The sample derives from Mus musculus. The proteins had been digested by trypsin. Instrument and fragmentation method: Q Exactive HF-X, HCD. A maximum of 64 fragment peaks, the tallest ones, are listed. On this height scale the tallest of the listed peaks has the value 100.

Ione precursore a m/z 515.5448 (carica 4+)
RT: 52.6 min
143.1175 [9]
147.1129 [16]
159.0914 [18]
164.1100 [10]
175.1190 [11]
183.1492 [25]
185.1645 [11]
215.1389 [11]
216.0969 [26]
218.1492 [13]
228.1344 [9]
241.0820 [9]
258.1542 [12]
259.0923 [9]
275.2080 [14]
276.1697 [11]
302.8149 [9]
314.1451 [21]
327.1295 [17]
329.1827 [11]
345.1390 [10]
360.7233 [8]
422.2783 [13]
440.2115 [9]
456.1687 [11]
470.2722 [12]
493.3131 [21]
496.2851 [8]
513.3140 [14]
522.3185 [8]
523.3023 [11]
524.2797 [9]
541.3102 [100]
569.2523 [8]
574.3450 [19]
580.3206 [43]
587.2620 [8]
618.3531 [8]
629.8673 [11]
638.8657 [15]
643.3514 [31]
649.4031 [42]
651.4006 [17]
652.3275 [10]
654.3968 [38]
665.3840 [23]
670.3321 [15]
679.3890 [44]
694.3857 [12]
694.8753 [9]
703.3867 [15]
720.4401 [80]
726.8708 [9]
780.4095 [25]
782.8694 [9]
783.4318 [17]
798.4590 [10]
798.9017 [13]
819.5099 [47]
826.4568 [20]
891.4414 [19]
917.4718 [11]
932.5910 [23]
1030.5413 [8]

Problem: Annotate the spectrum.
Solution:
147.1129 y1
275.2080 y2
422.2783 y3
493.3131 y4
649.4031 y6
720.4401 y7
360.7233 y7^2
819.5099 y8
932.5910 y9
574.3450 y11^2
638.8657 y12^2
703.3867 y13^2
470.2722 b5
541.3102 b6
654.3968 b7
783.4318 b8
522.3185 y10-NH3^2
629.8673 y12-H2O^2
694.3857 y13-H2O^2
694.8753 y13-NH3^2
523.3023 b6-H2O
524.2797 b6-NH3
513.3140 a6
216.0969 internal-SQ
228.1344 internal-VQ
241.0820 internal-EE-H2O
259.0923 internal-EE
276.1697 internal-FK
314.1451 internal-QGGA
327.1295 internal-ESQ-H2O
329.1827 internal-SQL
345.1390 internal-ESQ

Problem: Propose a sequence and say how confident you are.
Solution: KVQGGALEESQLVAGVAFKK
Conf.: very strong, 99%

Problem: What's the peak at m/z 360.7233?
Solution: m/z 360.7233 is identified as y7^2, representing the last 7 residues (AGVAFKK), charge 2+.

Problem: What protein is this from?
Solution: T-complex protein 1 subunit eta (Cct7, P80313), residues 199 to 218.

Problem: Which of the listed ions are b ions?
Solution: b5, b6, b7 and b8.

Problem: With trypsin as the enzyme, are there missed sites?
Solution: Cleavage did not occur after K1 and K19; the total is 2.